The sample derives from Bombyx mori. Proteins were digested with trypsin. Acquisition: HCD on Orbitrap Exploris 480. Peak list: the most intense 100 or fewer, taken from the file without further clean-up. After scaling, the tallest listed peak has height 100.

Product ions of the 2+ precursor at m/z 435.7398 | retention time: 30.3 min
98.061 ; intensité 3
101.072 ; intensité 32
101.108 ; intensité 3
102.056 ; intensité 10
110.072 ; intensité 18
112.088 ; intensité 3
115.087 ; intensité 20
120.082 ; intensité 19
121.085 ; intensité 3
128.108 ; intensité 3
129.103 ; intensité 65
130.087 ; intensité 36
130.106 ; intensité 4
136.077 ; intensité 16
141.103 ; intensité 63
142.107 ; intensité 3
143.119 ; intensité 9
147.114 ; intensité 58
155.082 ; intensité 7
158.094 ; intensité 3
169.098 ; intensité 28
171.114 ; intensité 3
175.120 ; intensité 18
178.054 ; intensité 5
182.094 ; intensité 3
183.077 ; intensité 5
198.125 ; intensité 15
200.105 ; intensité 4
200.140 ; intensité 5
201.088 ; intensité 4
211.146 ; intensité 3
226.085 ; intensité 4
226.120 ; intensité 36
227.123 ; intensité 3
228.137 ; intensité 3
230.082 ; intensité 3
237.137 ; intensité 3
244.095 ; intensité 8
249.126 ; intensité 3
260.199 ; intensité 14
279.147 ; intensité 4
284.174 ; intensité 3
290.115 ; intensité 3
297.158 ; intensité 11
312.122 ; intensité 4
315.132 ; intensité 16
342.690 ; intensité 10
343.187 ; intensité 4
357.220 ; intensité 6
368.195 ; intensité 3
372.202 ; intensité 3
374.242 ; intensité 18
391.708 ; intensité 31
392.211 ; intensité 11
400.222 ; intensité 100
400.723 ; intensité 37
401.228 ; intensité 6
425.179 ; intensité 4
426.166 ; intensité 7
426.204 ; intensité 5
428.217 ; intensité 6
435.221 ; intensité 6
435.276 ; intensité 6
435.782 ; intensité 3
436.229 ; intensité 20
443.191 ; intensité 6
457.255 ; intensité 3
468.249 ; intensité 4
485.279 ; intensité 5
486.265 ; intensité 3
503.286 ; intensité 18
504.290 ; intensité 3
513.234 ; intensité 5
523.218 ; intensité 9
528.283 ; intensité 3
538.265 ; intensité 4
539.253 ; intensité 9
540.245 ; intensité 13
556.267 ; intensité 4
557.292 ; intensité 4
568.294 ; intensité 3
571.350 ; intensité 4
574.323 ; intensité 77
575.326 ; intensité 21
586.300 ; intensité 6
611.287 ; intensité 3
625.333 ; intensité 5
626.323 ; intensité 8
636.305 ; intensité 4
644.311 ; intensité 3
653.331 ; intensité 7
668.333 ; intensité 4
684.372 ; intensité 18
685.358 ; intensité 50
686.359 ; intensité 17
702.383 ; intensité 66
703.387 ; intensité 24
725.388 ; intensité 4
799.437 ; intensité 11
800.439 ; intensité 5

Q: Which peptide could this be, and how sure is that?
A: APQAENLK (0.99)

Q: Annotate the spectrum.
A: immonium Q at 101.072; immonium K at 101.108; immonium E at 102.056; y1-H2O at 129.103; y1-NH3 at 130.087; y1-H2O iso1 at 130.106; a2 at 141.103; a2 iso1 at 142.107; y1 at 147.114; b2 at 169.098; int AE-H2O at 183.077; int PQ-CO at 198.125; int QA at 200.105; int NL-CO at 200.140; int AE at 201.088; int EN-H2O at 226.085; int PQ at 226.120; int PQ iso1 at 227.123; int NL at 228.137; int EN at 244.095; y2 at 260.199; b3-H2O at 279.147; b3 at 297.158; int AEN at 315.132; y6-H2O++ at 342.690; b4 at 368.195; y3 at 374.242; y7-NH3++ at 391.708; y7-NH3++ iso1 at 392.211; y7++ at 400.222; y7++ iso1 at 400.723; y7++ iso2 at 401.228; int PQAE at 426.204; int AENL at 428.217; int QAEN at 443.191; y4-H2O at 485.279; y4-NH3 at 486.265; y4 at 503.286; y4 iso1 at 504.290; int PQAEN at 540.245; y5-NH3 at 557.292; y5 at 574.323; y5 iso1 at 575.326; b6 at 611.287; int PQAENL at 653.331; y6-H2O at 684.372; y6-NH3 at 685.358; y6-NH3 iso1 at 686.359; y6 at 702.383; y6 iso1 at 703.387; y7 at 799.437; y7 iso1 at 800.439

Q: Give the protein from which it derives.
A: Apolipophorins (A0A8R2AHC4), residues 1830 to 1837 (other genes whose proteins hold it: 2).

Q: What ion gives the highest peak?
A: mz=400.222; ion=y7++; description=the last 7 residues (PQAENLK), charge 2+

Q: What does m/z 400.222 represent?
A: m/z 400.222 = y7++; the last 7 residues (PQAENLK), charge 2+.